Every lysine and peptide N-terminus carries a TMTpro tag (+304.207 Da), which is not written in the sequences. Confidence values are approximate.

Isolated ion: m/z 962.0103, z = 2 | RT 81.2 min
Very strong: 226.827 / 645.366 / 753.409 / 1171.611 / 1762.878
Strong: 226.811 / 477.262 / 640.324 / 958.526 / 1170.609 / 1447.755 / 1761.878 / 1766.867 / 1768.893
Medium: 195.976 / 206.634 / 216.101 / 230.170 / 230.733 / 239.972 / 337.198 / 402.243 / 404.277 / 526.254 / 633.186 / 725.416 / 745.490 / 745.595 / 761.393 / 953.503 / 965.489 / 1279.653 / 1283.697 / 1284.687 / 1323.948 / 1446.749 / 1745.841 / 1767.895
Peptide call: GDYLPDVVDATAGLGR
Conf.: probable, 90%
Modifications: only the fixed ones
Elemental formula: C78[13C]7H136N20[15N]2O28
Calculated mass: 1922.0070 Da
Mass error: -0.5 ppm
Share of listed intensity explained: 39%
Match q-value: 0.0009
Observed mass: 1922.006 Da
Order not shown by the fragments: G1-D2, P5-D6, V7-D9, A10-A12, G13-R16
Ions assigned:
mz,ion
402.243,y4+
645.366,y7+
958.526,y10+
1170.609,y12+
1283.697,y13+
1446.749,y14+
477.262,b2+
640.324,b3+
753.409,b4+
965.489,b6+
725.416,a4+
953.503,precursor-NH3++

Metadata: Enzyme: trypsin. The spectra were recorded on Orbitrap Fusion Lumos.